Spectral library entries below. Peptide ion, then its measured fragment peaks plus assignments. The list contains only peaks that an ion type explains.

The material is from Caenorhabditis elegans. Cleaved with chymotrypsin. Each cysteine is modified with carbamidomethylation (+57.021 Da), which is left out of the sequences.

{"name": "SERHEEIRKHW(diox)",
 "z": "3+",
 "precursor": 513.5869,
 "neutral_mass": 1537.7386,
 "mz": [189.087, 217.082, 237.088, 255.625, 373.184, 374.147, 384.669, 398.287, 502.244, 510.245, 535.348, 611.291, 639.286, 658.344, 740.333, 768.329, 771.428, 900.470, 1020.491, 1029.510, 1037.514, 1148.581, 1165.611, 1274.675, 1284.659, 1302.669],
 "int": [90, 115, 419, 86, 263, 332, 178, 89, 128, 240, 76, 144, 415, 107, 234, 707, 430, 74, 89, 90, 202, 194, 1000, 763, 789, 608],
 "ion": ["a(2)", "b(2)", "y(1)", "b(4)++", "b(3)", "y(2)", "b(6)++", "internal IRK", "y(3)", "b(4)", "internal IRKH", "a(5)", "b(5)", "y(4)", "a(6)", "b(6)", "y(5)", "y(6)", "b(8)-NH3", "y(7)", "b(8)", "b(9)-NH3", "b(9)", "a(10)", "b(10)-H2O", "b(10)"]}
Probability: 90%

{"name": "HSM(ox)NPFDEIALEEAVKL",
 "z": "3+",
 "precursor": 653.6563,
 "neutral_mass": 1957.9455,
 "mz": [157.133, 185.128, 215.139, 225.098, 228.171, 243.134, 243.170, 245.077, 259.093, 260.197, 292.118, 312.119, 314.171, 330.130, 359.267, 360.156, 365.654, 372.177, 414.653, 422.177, 423.167, 429.198, 430.302, 443.215, 458.183, 486.177, 544.230, 559.344, 583.228, 670.379, 688.390, 702.302, 730.300, 781.330, 801.474, 827.315, 845.326, 854.503, 872.511, 910.372, 946.369, 956.356, 974.368, 985.597, 1023.458, 1087.453, 1094.488, 1158.492, 1229.664, 1271.581],
 "int": [79, 102, 94, 51, 82, 121, 68, 133, 70, 349, 82, 61, 54, 156, 52, 192, 41, 89, 62, 28, 98, 61, 49, 143, 63, 784, 77, 78, 37, 51, 164, 117, 161, 79, 212, 46, 314, 32, 327, 153, 37, 68, 1000, 49, 50, 162, 38, 412, 50, 49],
 "ion": ["internal IA-CO", "internal IA", "internal EI-CO", "b(2)", "internal VK", "internal EI", "y(2)-NH3", "internal DE", "internal EE", "y(2)", "b(5)++", "internal EEA-H2O", "internal EIA", "internal EEA", "y(3)", "internal PFD", "b(6)++", "internal LEE", "b(7)-NH3++", "b(4)-CH4SO", "b(7)++", "internal DEIA", "y(4)", "internal ALEE", "a(4)", "b(4)", "b(9)++", "y(5)", "b(5)", "y(6)-H2O", "y(6)", "a(6)", "b(6)", "b(7)-CH4SO", "y(7)", "b(7)-H2O", "b(7)", "y(8)-H2O", "y(8)", "b(8)-CH4SO", "a(8)", "b(8)-H2O", "b(8)", "y(9)", "b(9)-CH4SO", "b(9)", "b(10)-CH4SO", "b(10)", "y(11)", "b(11)"]}
Probability: 99%